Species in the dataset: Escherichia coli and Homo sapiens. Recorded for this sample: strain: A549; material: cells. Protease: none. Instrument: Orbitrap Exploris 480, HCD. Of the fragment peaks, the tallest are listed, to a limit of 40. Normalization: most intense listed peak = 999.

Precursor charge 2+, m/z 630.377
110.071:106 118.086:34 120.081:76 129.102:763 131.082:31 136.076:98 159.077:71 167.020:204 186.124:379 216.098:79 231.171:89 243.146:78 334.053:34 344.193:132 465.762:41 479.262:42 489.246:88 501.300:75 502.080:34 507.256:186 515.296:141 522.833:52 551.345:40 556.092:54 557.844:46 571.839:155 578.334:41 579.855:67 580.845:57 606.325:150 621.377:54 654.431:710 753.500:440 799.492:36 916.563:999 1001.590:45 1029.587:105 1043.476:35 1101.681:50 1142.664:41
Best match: TGGKYVPRAVLV
Match confidence: secure, 99%
Not ruled out: none
Modifications: none
Chemical formula: C58H98N16O15
Explained intensity: 74%
Taxon: Homo sapiens
Residues whose order the peaks leave open: P7-A9
Marked peaks:
y1 118.086
a2 131.082
imm Y 136.076
b2 159.077
int(GK) 186.124
b3 216.098
y2 231.171
int(GGK) 243.146
b4 344.193
b9++ 465.762
a5 479.262
b5-H2O 489.246
b5 507.256
b10++ 515.296
y9++ 522.833
y10++ 551.345
b11++ 571.839
a6 578.334
y11++ 579.855
b6 606.325
p-H2O++ 621.377
y6 654.431
y7 753.500
y8 916.563
a10 1001.590
b10 1029.587
y10 1101.681
b11 1142.664